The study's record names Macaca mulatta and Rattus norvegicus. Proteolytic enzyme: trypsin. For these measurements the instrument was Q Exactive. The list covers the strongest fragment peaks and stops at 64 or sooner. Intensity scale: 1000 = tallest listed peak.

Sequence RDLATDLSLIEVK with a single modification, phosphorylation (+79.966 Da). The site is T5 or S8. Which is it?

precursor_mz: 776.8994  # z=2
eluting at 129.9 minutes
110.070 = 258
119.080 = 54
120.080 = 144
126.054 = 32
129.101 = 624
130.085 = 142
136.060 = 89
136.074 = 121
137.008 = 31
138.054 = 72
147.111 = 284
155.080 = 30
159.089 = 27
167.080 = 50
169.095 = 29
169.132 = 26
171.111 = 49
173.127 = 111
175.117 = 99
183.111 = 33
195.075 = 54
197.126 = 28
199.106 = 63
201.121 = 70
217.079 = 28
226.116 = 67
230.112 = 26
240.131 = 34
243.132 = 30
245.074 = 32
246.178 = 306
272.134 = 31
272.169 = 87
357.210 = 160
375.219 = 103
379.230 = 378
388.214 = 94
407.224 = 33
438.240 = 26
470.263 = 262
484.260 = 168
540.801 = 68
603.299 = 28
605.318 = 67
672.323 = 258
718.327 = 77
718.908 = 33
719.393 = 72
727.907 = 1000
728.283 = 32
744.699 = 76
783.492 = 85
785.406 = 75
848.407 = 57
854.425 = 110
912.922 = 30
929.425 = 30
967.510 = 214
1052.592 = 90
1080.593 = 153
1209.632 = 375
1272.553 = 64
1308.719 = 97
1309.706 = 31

The modification must be on S8, not on T5, to fit b6 at 672.323 and b7 at 785.406. The peptide is RDLATDLS[Phospho]LIEVK; the site is S8.

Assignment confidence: secure, 99%
Peak labels:
129.10	y1-H2O
130.09	y1-NH3
147.11	y1
217.08	internal TD
243.13	internal IE
246.18	y2
272.13	b2
357.21	y3-H2O
375.22	y3
438.24	b4-H2O
484.26	b9-H3PO4 2+
540.80	b10-H3PO4 2+
605.32	b11-H3PO4 2+
672.32	b6
727.91	precursor-H3PO4 2+
783.49	y7-H3PO4
785.41	b7
854.43	b8-H3PO4
967.51	b9-H3PO4
1080.59	b10-H3PO4
1209.63	b11-H3PO4